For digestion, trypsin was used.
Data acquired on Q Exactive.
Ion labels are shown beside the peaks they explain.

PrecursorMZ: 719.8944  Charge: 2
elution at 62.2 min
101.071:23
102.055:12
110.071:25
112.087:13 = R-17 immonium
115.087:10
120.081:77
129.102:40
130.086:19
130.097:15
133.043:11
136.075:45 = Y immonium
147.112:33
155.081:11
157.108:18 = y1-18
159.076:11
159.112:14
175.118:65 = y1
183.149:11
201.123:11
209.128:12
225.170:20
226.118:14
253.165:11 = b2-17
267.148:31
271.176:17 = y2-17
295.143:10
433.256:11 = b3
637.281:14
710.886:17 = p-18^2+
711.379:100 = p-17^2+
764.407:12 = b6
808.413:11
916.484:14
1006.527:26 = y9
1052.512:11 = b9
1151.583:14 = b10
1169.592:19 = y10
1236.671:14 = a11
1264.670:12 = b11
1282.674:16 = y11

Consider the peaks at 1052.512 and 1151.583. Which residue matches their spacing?
Delta = 99.071; match: valine (V) (residue mass 99.068).

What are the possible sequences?
1. RIYPAYSNSVLR [99%]

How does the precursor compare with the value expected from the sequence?
Compared with the calculated m/z (719.8937), the error amounts to +1.0 ppm.

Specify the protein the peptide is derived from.
Uncharacterized protein (A0A671UBK6), residues 228 to 239 (not unique: other genes encoding it, 1).

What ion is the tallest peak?
That peak, m/z 711.379, is p-17^2+: the whole peptide after loss of ammonia.